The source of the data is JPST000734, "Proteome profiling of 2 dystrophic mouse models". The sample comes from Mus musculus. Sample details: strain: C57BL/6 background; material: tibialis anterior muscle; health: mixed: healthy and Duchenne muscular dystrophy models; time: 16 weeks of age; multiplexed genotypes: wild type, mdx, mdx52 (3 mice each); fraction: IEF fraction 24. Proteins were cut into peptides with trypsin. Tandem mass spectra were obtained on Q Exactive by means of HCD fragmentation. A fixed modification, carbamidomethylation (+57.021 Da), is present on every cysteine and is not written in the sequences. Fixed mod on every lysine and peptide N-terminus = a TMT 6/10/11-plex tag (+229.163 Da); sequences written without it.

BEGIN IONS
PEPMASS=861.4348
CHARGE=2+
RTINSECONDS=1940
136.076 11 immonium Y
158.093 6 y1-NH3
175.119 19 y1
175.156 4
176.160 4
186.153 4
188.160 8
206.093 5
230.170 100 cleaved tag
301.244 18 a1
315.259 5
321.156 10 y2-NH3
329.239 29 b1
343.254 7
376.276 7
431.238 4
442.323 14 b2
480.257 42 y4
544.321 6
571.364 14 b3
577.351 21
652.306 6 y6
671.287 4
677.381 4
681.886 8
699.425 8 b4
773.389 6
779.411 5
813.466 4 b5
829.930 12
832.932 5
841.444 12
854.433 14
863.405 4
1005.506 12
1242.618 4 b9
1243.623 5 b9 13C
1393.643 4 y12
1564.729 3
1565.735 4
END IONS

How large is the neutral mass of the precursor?
The neutral mass is 1720.855 Da, from (m/z − 1.00728) × 2.

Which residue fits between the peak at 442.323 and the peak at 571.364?
The observed gap, 129.041, agrees with the residue mass of glutamate (E), 129.043.

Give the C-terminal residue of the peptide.
Residue: arginine (R).

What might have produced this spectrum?
VLEQNQEGDAAYR
Match confidence: almost certain, 99%

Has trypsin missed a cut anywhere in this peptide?
No site was missed.

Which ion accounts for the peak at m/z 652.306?
m/z 652.306 is labelled y6, which refers to the last 6 residues (GDAAYR), charge 1+.

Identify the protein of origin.
Methylglutaconyl-CoA hydratase, mitochondrial (Auh, Q9JLZ3), residues 232 to 244.